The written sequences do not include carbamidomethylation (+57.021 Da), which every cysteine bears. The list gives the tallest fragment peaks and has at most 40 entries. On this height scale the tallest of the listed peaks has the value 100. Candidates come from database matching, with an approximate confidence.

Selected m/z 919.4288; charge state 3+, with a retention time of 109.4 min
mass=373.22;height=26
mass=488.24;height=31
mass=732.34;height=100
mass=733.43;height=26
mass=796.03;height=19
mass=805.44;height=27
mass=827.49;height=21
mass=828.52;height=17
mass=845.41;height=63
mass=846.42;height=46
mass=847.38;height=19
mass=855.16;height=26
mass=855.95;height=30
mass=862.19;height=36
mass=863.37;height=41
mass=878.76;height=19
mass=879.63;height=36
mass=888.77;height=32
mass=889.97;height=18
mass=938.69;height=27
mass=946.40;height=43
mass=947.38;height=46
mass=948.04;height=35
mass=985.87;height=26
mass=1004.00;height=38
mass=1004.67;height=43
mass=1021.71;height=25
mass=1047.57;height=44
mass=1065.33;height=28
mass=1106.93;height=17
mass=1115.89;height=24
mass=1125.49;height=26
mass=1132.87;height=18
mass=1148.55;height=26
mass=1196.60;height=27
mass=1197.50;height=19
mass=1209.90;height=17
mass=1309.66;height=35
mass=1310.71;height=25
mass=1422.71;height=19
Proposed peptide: SSDNSTSAIDFAIIDATTTIEDDPEK, probability 99%
Modifications: none
Elemental formula: C115H182N28O50
Theoretical neutral mass: 2755.2560 Da
Error: +3.1 ppm
Explained intensity: 57%
Cleavages seen: 13 of 25
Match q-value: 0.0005
Species: Mesomycoplasma hyopneumoniae
Neutral mass: 2755.265 Da
Residues whose order the peaks leave open: S1-A8, D10-F11, D15-A16, E21-D22, P24-K26
Matched peaks: {"y(3)": 373.22, "y(4)": 488.24, "y(6)": 732.34, "y(7)": 845.41, "y(8)": 946.40, "y(9)": 1047.57, "y(10)": 1148.55, "y(17)++": 947.38, "y(18)++": 1004.00, "b(9)": 863.37, "b(11)": 1125.49, "b(12)": 1196.60, "b(13)": 1309.66, "b(14)": 1422.71, "y(7)-H2O": 827.49, "y(17)-H2O++": 938.69, "b(16)-H2O++": 796.03, "y(6) isotope": 733.43, "b(12) isotope": 1197.50, "b(13) isotope": 1310.71}

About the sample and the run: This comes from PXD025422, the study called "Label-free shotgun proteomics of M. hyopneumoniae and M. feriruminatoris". Organisms in this study: Mesomycoplasma hyopneumoniae 232 and Mycoplasma feriruminatoris. Enzyme used for proteolysis: trypsin. Instrument = LTQ Orbitrap Velos; fragmentation = CID. Low-resolution MS/MS; allow 0.5 m/z on fragment masses.